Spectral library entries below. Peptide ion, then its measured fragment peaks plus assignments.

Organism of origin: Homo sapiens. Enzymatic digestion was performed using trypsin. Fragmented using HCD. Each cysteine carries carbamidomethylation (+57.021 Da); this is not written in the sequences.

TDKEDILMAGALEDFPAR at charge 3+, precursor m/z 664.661
120.081:38 = imm(F)
129.102:34
157.133:50 = internal-AL-CO
169.133:32
175.118:108 = y1
185.127:34 = internal-AL
200.102:65 = internal-AGA
203.084:43 = internal-MA
215.139:59 = internal-LE-CO
217.135:42 = internal-LM-CO
242.148:32 = internal-GAL
243.133:96 = internal-LE
245.130:49 = internal-LM
260.106:62 = internal-MAG
326.181:109 = y3-NH3
343.207:370 = y3
345.174:31 = b3
358.159:61 = internal-EDI
394.211:32
424.217:48 = y7++
473.247:46 = y4-NH3
473.727:67 = b8++
474.218:53 = b4
481.215:35
486.252:37 = internal-KEDI
490.276:964 = y4
495.247:32
509.249:56 = b9++
523.760:47 = y10++
537.757:82 = b10++
573.277:33 = b11++
589.240:111 = b5
599.334:73
605.302:669 = y5
674.330:53 = a6
684.319:67 = b6-H2O
702.328:320 = b6
716.328:68 = y6-H2O
734.344:999 = y6
773.366:40
787.412:42 = a7
797.397:69 = b7-H2O
815.411:474 = b7
830.397:54 = y7-NH3
833.372:68
847.427:522 = y7
886.449:46
901.426:37
904.400:63
918.463:166 = y8
928.446:33 = b8-H2O
929.449:33 = b8-H2O iso1
943.468:62
946.450:138 = b8
961.428:75
975.486:572 = y9
1014.501:47
1017.492:53 = b9
1032.465:68
1046.522:287 = y10
1074.506:104 = b10
1075.522:53
1145.544:209 = b11
1177.562:73 = y11
Confidence: 0.99

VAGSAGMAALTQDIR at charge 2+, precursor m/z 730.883
129.103:49
143.119:187 = a2
171.114:300 = b2
173.129:53
175.120:171 = y1
198.089:115 = internal-AGS-H2O
201.124:59
216.099:96 = internal-AGS
228.136:120 = b3
240.136:47
260.108:41 = internal-AGM
269.126:160
270.151:60
287.137:104 = internal-AGSA
287.174:50 = a4
288.205:649 = y2
297.157:94 = b4-H2O
311.173:54
315.168:87 = b4
319.200:44
323.173:65
326.148:51
328.163:55
340.200:56
341.184:63
344.160:45
358.211:96 = a5
368.195:75 = b5-H2O
386.152:41
386.206:63 = b5
395.268:41
398.207:48
399.202:77
400.166:45
403.232:91 = y3
425.218:75 = b6-H2O
457.188:104
475.198:81
498.271:67
519.317:44
528.223:77
531.292:131 = y4
546.233:61
556.260:64 = b7-H2O
574.272:46 = b7
595.813:46
599.270:41
600.284:40
604.810:76
627.292:52 = b8-H2O
632.340:462 = y5
645.308:42 = b8
646.322:46
698.331:42 = b9-H2O
713.364:66
745.425:472 = y6
816.462:809 = y7
887.500:999 = y8
996.472:56
1018.543:309 = y9
1075.564:982 = y10
1146.605:381 = y11
1233.642:63 = y12
1290.657:240 = y13
Confidence: 0.99

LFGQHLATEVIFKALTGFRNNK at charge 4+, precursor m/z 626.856
110.073:208 = imm(H)
120.082:949 = imm(F)
129.104:629 = y1-H2O
233.168:999 = a2
251.153:142 = internal-HL
261.163:309 = b2
267.119:100
276.174:288 = internal-FK
305.138:110
323.150:239 = internal-GQH
418.726:88 = y7++
432.584:102 = y11+++
436.235:149 = internal-GQHL
470.279:116 = y12+++
475.270:91 = y8++
499.264:107 = b9++
503.303:156 = y13+++
507.273:109
510.790:326 = y9++
555.310:122 = a5
561.819:143 = y20++++
562.069:177 = y20++++ iso1
574.837:502 = y10++
583.306:232 = b5
598.586:193 = y21++++
598.836:250 = y21++++ iso1
622.603:118 = precursor-NH3++++
622.851:87 = precursor-NH3++++ iso1
639.862:117 = y11-NH3++
648.372:817 = y11++
654.343:97
681.389:92
687.062:381 = y18+++
696.394:177 = b6
704.915:471 = y12++
735.398:379 = y6
737.392:184
743.083:115
748.756:447 = b20+++
754.451:204 = y13++
754.951:208 = y13++ iso1
755.426:104
767.427:112 = b7
792.106:114
797.780:461 = y21+++
818.970:131 = y14++
819.444:144
836.445:686 = y7
869.494:266 = y15++
884.435:129
892.476:99
905.015:460 = y16++
949.531:500 = y8
961.557:213 = y17++
979.512:99 = b9-H2O
983.508:152
997.521:355 = b9
1003.548:117 = y9-NH3
1020.571:634 = y9
1030.089:112 = y18++
1096.592:452 = b10
1148.666:157 = y10
1209.677:86 = b11
1295.739:129 = y11
Confidence: 0.99